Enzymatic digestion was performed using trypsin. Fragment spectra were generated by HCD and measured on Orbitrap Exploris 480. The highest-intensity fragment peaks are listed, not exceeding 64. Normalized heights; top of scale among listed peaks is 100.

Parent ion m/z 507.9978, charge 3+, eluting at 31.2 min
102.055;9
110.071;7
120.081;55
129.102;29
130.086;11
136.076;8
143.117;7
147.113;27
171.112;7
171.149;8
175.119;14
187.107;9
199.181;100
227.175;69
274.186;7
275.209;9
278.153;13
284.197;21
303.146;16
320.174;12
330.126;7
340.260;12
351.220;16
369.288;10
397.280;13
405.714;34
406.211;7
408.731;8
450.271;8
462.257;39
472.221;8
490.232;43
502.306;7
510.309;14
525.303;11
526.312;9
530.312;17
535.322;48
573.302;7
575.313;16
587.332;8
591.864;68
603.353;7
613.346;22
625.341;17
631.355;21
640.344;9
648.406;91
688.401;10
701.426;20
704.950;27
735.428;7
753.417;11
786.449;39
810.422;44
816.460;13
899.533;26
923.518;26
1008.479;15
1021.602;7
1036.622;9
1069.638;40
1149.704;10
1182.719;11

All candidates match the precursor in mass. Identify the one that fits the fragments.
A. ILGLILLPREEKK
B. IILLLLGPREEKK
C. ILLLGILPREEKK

ILLLGILPREEKK (C). Matched b and y ion counts: 10 for A, 11 for B and 13 for C.

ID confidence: 0.99
Annotated peaks:
199.181,a2
648.406,y11++
227.175,b2
591.864,y10++
535.322,y9++
1069.638,y9
786.449,y6
129.102,y1-H2O
704.950,y12++
147.113,y1
899.533,y7
284.197,internal LLG
397.280,internal LLLG
340.260,b3
130.086,y1-NH3
1182.719,y10
275.209,y2
526.312,y9-H2O++
640.344,internal PREEK
102.055,imm(E)
450.271,y7++
171.112,internal LG
143.117,internal LG-CO